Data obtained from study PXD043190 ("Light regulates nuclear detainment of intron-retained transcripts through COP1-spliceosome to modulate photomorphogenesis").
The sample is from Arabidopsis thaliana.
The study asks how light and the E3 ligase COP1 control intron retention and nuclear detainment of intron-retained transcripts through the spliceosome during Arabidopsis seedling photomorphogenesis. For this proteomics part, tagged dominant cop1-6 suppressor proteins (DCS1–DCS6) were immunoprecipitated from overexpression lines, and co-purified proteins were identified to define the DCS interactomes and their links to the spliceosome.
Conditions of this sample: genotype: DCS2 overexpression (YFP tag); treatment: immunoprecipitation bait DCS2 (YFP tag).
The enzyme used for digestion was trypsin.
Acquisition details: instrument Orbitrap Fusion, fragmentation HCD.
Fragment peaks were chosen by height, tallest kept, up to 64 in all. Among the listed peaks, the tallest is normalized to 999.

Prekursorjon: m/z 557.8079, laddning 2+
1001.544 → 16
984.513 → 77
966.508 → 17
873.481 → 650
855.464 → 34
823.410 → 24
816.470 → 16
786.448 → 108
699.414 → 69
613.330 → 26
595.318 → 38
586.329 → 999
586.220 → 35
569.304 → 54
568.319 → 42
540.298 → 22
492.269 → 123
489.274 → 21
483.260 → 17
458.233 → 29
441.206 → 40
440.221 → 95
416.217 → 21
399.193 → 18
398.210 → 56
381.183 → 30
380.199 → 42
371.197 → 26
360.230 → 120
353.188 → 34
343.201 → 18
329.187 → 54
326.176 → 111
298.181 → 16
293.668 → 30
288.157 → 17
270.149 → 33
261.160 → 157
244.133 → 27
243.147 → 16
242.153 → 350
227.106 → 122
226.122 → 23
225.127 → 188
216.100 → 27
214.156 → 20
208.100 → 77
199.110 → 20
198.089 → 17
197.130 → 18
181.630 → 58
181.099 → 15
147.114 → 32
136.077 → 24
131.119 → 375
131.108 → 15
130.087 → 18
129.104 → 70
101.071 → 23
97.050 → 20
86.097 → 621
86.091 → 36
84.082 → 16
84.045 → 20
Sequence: LQSSIPEVNK
Assignment confidence: 50%
Alternatives: LQSSLPEVNK (confidence 50%)
I/L variants: identical fragment masses.
Neutral mass: 1113.601 Da
Annotated peaks (first sequence):
mz,ion
84.045,imm E-H2O
84.082,imm K-NH3
86.097,imm L/I
101.071,imm Q
129.104,y1-H2O+
130.087,y1-NH3+
147.114,y1+
198.089,internal QS-H2O
199.110,internal PE-CO
214.156,a2+
216.100,internal QS
225.127,b2-NH3+
227.106,internal PE
242.153,b2+
243.147,y2-H2O+
244.133,y2-NH3+
261.160,y2+
270.149,internal SSI-H2O
288.157,internal SSI
293.668,y5++
298.181,internal SIP
326.176,internal PEV
329.187,b3+
343.201,y3-NH3+
360.230,y3+
398.210,b4-H2O+
399.193,b4-NH3+
416.217,b4+
440.221,internal PEVN
489.274,y4+
492.269,y9-H2O++
568.319,y5-H2O+
569.304,y5-NH3+
586.329,y5+
699.414,y6+
786.448,y7+
855.464,y8-H2O+
873.481,y8+
984.513,y9-NH3+
1001.544,y9+